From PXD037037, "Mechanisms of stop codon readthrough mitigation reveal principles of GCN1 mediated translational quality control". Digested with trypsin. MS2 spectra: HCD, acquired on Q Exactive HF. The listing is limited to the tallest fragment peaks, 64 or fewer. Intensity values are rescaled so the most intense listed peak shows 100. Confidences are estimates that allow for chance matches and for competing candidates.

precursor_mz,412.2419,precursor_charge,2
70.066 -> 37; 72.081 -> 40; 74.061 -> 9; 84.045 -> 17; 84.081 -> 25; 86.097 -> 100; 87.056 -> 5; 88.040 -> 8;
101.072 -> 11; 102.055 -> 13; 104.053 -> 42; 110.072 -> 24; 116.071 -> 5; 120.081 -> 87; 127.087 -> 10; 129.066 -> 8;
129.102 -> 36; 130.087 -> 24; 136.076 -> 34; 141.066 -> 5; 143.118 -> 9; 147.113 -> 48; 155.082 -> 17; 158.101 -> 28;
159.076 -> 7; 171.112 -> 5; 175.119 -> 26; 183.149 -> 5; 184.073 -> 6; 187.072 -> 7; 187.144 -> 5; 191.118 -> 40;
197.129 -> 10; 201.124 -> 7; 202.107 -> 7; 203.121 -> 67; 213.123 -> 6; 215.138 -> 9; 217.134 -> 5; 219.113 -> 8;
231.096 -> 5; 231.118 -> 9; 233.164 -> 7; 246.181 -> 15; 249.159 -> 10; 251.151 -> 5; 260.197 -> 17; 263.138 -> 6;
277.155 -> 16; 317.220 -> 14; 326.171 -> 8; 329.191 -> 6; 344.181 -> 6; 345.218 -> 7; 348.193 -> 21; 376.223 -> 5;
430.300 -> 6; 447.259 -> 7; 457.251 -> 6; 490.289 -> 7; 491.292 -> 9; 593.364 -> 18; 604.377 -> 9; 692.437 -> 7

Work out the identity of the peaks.
y1 +K 147.113; y2 +V 246.181; y3 +A 317.220; y4 +L 430.300; y5 +Y 593.364; y6 +V 692.437; b2 +MV 231.118; y1-18 129.102; y1-17 130.087; a2 203.121; YLA internal 348.193; VYL internal 376.223; VYLA internal 447.259; immonium V 72.081; immonium K-17 84.081; immonium L/I 86.097; immonium M 104.053; immonium Y 136.076

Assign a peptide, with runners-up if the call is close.
MVYLAVK (99%)

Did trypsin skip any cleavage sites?
No, none.

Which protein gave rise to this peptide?
Probable coatomer subunit gamma (copg-1, Q22498, Caenorhabditis elegans), residues 83 to 89.

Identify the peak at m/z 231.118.
m/z 231.118, ion b2, the first 2 residues (MV), charge 1+.

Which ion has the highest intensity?
The peak at m/z 86.097 is immonium L/I: the immonium ion of leucine or isoleucine.